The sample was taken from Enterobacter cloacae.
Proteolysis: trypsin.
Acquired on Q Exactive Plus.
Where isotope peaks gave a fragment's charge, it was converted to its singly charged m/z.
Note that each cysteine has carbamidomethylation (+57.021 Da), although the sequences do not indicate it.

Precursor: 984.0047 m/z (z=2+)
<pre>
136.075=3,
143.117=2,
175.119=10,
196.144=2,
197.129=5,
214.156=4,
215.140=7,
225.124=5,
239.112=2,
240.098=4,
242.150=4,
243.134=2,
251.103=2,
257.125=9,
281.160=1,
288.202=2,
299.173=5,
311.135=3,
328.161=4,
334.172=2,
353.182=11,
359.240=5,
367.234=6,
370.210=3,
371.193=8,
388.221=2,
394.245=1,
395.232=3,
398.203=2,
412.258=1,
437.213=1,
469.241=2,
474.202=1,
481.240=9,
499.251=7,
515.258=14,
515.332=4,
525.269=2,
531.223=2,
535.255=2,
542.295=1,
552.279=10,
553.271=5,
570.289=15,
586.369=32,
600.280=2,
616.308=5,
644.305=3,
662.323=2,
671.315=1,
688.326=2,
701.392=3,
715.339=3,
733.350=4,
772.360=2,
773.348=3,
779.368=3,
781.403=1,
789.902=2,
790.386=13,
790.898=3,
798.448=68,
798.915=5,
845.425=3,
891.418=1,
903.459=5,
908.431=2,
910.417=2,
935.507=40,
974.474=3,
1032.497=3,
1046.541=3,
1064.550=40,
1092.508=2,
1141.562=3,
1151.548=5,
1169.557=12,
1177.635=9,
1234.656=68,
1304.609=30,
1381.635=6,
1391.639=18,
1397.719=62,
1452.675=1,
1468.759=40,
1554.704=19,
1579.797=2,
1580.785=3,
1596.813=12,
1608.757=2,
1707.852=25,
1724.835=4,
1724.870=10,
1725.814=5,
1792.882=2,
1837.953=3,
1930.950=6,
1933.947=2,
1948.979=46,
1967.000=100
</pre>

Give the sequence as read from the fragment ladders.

The precursor ion at m/z 984.0047 carries charge 2+, so its neutral mass is 1965.995 Da.

y ions in order from the C-terminus, measured from water plus a proton (19.018):
y1 175.119: +156.101 = R
y2 288.202: +113.083 = L/I
y3 359.240: +71.038 = A
y? 515.332: +156.092 = maybe R, or G + V; order not shown
y? 586.369: +71.037 = A
y? 701.392: +115.023 = D
y? 798.448: +97.056 = P
y? 935.507: +137.059 = H
y? 1064.550: +129.043 = E
y? 1177.635: +113.085 = L/I
y? 1234.656: +57.021 = G
y? 1397.719: +163.063 = Y
y? 1468.759: +71.040 = A
y? 1596.813: +128.054 = Q
y? 1724.870: +128.057 = Q
y? 1837.953: +113.083 = L/I
Intact peptide (MH+) less the final y ion: 129.05 = E

b ions read from the N-terminal end; the starting point is a proton (1.007):
b2 243.134: +242.127 = maybe E + L/I, or K + N; order not shown
b3 371.193: +128.059 = Q
b4 499.251: +128.058 = Q
b5 570.289: +71.038 = A
b6 733.350: +163.061 = Y
b8 903.459: +170.109 = maybe A + V, or G + L/I; order not shown
b9 1032.497: +129.038 = E
b10 1169.557: +137.060 = H
b12 1381.635: +212.078 = maybe D + P; order not shown
b13 1452.675: +71.040 = A
b? 1608.757: +156.082 = maybe R, or G + V; order not shown
b? 1792.882: +184.125 = maybe A + L/I; order not shown
The last b ion falls 156.11 short of MH+ minus water, which corresponds to R

That gives ELQQAYGLEHPDA<156.082>ALR; these steps do not settle the rest. L is written for L/I.

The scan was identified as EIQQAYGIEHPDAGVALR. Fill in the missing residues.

GV weighs 156.090, for the gap of 156.082.
The peptide's calculated mass is 1965.991 Da.

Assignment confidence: high
Peak assignments: immonium Y at 136.08, y1 at 175.12, int. IQ-CO at 214.16, a2 at 215.14, b2-H2O at 225.12, int. IQ at 242.15, b2 at 243.13, int. QQ at 257.13, y2 at 288.20, int. AGVA at 299.17, int. QQA at 328.16, b3-H2O at 353.18, y3 at 359.24, int. IQQ at 370.21, b3 at 371.19, int. GIEH at 437.21, b4-H2O at 481.24, b4 at 499.25, y5 at 515.33, a5 at 542.30, b5-H2O at 552.28, b5 at 570.29, y6 at 586.37, y7 at 701.39, b6-H2O at 715.34, b6 at 733.35, b7-H2O at 772.36, b7-NH3 at 773.35, y15-H2O++ at 789.90, y8 at 798.45, y15++ at 798.92, b8 at 903.46, y9 at 935.51, b9 at 1032.50, y10-H2O at 1046.54, y10 at 1064.55, a10 at 1141.56, b10-H2O at 1151.55, b10 at 1169.56, y11 at 1177.64, y12 at 1234.66, b12 at 1381.64, y13 at 1397.72, b13 at 1452.68, y14 at 1468.76, y15-NH3 at 1579.80, y15 at 1596.81, b15 at 1608.76, y16-NH3 at 1707.85, y16 at 1724.87, b17 at 1792.88, y17 at 1837.95, prec at 1967.00